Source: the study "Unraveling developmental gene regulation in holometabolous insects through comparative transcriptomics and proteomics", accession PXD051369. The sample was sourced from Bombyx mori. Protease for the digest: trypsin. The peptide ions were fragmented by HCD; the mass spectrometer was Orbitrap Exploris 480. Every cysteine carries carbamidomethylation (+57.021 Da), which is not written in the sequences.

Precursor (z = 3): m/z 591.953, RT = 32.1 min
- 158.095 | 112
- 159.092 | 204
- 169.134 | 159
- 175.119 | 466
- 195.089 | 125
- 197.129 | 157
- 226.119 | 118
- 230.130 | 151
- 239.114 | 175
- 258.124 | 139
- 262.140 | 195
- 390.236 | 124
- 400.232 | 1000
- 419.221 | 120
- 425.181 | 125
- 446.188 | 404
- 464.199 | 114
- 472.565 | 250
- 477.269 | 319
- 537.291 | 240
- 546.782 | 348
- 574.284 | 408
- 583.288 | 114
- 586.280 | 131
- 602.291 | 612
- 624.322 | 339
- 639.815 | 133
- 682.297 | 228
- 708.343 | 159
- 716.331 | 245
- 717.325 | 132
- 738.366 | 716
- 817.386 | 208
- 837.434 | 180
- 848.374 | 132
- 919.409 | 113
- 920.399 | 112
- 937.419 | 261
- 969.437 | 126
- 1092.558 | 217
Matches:
1) WATHGEPSAVNSHPQR: secure
Modified residues: none | Chemical formula: C76H112N26O24 | Calculated mass: 1772.8343 Da | Share of listed intensity explained: 64% | Backbone bonds with an ion: 10 of 15 | Protein match: glutamine--fructose-6-phosphate transaminase (isomerizing) (101743496, A0A8R2ALC1) | Protein's organism: Bombyx mori | Precursor neutral mass: 1772.837 Da | Residues whose order the peaks leave open: W1-A2, G5-E6, P7-A9, P14-Q15
Interpreted peaks:
y1+: 175.119
y3+: 400.232
y4+: 537.291
y5+: 624.322
y6+: 738.366
y7+: 837.434
y7++: 419.221
y10+: 1092.558
y10++: 546.782
y12++: 639.815
y13++: 708.343
y13+++: 472.565
b2+: 258.124
b6+: 682.297
b9+: 937.419
y1-NH3+: 158.095
b8-H2O+: 848.374
b9-H2O+: 919.409
a2+: 230.130
precursor-NH3+++: 586.280
int(HG): 195.089
int(PQ): 226.119
int(TH): 239.114
int(THGE): 425.181
imm(W): 159.092